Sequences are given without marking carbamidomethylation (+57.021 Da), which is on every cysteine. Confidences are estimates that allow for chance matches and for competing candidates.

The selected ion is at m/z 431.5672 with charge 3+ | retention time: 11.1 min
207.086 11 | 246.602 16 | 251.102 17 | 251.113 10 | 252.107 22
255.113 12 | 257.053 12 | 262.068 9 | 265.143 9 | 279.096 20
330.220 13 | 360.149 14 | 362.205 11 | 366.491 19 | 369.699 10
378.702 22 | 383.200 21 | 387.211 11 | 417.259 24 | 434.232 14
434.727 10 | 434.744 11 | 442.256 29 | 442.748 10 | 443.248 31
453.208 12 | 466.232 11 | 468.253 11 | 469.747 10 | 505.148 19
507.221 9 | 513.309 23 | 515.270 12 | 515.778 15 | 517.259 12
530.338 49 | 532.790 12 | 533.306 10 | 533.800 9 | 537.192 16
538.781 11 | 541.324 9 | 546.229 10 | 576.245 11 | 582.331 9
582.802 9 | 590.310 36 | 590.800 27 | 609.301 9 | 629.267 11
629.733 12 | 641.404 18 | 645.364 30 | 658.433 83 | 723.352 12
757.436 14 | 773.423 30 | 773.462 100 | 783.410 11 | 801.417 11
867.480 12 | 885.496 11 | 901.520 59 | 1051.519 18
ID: IDYQDKLNRK [0.99]
Modified residues: none
Monoisotopic mass: 1291.6884 Da
Backbone bonds with an ion: 7 of 9
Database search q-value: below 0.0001
Protein: Lysosomal alpha-mannosidase (Man2b1, O09159)
Taxon: Mus musculus
Labelled peaks:
y3	417.259
y7-H2O^2+	442.256
y7-NH3^2+	442.748
y4-NH3	513.309
y4	530.338
y8^2+	532.790
y9^2+	590.310
y5-NH3	641.404
y5	658.433
y6	773.462
y7	901.520

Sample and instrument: The sample comes from Mus musculus. Experimental condition: material: spleen macrophages; health: beta-thalassemia; genotype: Hbbth3/+ (heterozygous beta1/beta2 globin deletion). The enzyme used for digestion was trypsin. Instrument | timsTOF Pro 2.